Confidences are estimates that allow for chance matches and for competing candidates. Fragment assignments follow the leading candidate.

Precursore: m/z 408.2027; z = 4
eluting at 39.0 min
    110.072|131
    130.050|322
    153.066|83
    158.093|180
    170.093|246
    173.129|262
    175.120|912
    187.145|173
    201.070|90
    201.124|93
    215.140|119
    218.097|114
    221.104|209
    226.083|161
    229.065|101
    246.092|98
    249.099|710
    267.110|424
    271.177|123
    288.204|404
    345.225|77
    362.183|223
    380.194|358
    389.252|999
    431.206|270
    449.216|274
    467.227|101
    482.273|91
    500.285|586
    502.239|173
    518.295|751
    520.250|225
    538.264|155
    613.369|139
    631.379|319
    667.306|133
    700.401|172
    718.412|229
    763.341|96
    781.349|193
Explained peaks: y1 +R (175.120), y2 +L (288.204), y3 +T (389.252), y4 +E (518.295), y5 +L (631.379), y6 +S (718.412), b2 +EH (267.110), b3 +I (380.194), b4 +S (467.227), b5 +A (538.264), b6 +E (667.306), b7 +N (781.349), y1-NH3 (158.093), y2-NH3 (271.177), y4-H2O (500.285), y5-H2O (613.369), y6-H2O (700.401), b2-H2O (249.099), b3-H2O (362.183), b4-H2O (449.216), b5-H2O (520.250), b7-H2O (763.341), int(IS-CO) (173.129), int(TL-CO) (187.145), int(IS) (201.124), int(TL) (215.140), int(NM-CO) (218.097), int(NM) (246.092), imm(H) (110.072)
Match: EHISAENMSLETLR
Conf.: 99%
Mods: none; Chemical formula: C67H112N20O25S; Precursor mass error: -0.7 ppm; Backbone bonds with an ion: 12 of 13; Organism: Homo sapiens; Order not shown by the fragments: E1-H2

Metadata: The analysed material came from Homo sapiens. The digest was prepared with trypsin. Which fragmentation method? HCD.